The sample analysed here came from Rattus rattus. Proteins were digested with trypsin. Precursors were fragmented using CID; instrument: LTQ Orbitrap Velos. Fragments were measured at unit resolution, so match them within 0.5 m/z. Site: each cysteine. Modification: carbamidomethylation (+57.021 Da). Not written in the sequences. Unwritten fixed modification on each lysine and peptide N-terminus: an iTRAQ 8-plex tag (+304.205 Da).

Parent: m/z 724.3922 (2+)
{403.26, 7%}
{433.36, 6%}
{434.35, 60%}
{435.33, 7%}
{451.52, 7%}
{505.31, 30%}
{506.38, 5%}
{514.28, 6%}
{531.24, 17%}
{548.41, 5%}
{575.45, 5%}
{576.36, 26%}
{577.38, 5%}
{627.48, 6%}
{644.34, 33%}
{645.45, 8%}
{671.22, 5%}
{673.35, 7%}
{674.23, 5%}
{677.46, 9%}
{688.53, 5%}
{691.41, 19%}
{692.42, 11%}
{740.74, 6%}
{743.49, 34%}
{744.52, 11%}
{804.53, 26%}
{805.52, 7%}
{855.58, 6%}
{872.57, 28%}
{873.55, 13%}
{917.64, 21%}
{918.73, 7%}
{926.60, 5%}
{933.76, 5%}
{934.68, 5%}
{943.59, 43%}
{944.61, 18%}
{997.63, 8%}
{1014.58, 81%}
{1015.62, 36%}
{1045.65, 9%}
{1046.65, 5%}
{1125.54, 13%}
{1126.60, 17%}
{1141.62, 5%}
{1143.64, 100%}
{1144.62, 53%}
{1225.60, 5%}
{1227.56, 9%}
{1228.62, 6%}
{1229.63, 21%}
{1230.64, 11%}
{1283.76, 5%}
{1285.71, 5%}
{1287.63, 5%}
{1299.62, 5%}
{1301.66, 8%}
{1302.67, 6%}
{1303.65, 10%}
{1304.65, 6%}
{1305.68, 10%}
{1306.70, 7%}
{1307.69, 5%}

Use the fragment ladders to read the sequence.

The precursor, m/z 724.3922 with charge state 2+, has neutral mass 1446.770 Da.

With water plus a proton (19.018) as the starting point, the y ladder from the C-terminus reads:
y? 403.26: +384.24 = a stretch that the mass alone does not identify
y? 531.24: +127.98 = Q
y? 644.34: +113.10 = L/I
y? 743.49: +99.15 = V
y? 872.57: +129.08 = E
y? 943.59: +71.02 = A
y? 1014.58: +70.99 = A
Intact peptide (MH+) less the final y ion: 433.20 = E with the terminal +304.21

b fragments, read from the N-terminus, starting with one proton (1.007):
b1 434.35: +433.34 = E with the terminal +304.21
b2 505.31: +70.96 = A
b3 576.36: +71.05 = A
b5 804.53: +228.17 = a gap, perhaps D + L/I, or E + V, or M + P, or N + N
b6 917.64: +113.11 = L/I
b7 1045.65: +128.01 = Q
Interval from the last b ion to the full peptide (MH+ less H2O): 384.12 = a stretch that the mass alone does not identify

So far the sequence reads EAAEVLQ[384.24], with masses in place of the unread parts. Read L as L or I.

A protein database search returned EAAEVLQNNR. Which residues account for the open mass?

384.24: NNR, 384.187 by calculation
The whole peptide comes to 1446.773 Da, against 1446.770 measured.

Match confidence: 99%
Ion assignments: 1014.58 (y9) | 434.35 (b1) | 943.59 (y8) | 1015.62 (y9 13C) | 743.49 (y6) | 644.34 (y5) | 505.31 (b2) | 872.57 (y7) | 576.36 (b3) | 804.53 (b5) | 917.64 (b6) | 944.61 (y8 13C) | 531.24 (y4) | 873.55 (y7 13C) | 744.52 (y6 13C) | 677.46 (a4) | 1045.65 (b7) | 645.45 (y5 13C) | 997.63 (y9-NH3) | 918.73 (b6 13C) | 435.33 (b1 13C) | 403.26 (y3) | 805.52 (b5 13C) | 855.58 (y7-NH3) | 514.28 (y4-NH3) | 627.48 (y5-NH3) | 926.60 (y8-NH3) | 506.38 (b2 13C) | 548.41 (a3) | 1141.62 (b8-H2O) | 577.38 (b3 13C) | 1046.65 (b7 13C)